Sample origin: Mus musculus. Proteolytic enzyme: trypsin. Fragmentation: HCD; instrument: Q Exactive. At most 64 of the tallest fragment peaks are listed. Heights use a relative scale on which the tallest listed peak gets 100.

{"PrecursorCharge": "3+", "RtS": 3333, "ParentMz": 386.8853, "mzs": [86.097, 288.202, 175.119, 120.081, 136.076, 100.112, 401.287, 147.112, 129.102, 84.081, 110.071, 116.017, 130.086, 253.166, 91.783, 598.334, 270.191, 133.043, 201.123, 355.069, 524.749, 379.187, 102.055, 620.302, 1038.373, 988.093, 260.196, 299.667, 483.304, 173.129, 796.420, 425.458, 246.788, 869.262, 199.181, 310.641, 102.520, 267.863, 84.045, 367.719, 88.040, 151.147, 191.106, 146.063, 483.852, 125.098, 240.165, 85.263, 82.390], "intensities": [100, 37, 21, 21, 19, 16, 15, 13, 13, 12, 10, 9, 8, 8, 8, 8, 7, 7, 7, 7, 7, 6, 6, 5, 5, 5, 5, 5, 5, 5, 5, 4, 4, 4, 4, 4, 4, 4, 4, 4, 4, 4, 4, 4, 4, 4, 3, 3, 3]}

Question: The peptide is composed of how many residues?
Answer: Its length is 9 residues.

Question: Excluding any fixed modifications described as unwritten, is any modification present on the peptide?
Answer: Yes, namely carbamidomethylation on C6.

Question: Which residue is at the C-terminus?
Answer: The residue is arginine (R).

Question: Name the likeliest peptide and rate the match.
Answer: LRVNDC[Carbamidomethyl]ILR - near certain, 99%

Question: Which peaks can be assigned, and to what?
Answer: y1 at 175.119, y2 at 288.202, y3 at 401.287, b2 at 270.191, b4 at 483.304, b5 at 598.334, b5^2 at 299.667, b2-NH3 at 253.166, imm L/I at 86.097, imm D at 88.040, imm C(cam) at 133.043

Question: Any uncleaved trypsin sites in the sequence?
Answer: Missed cleavage count: 1; located after R2.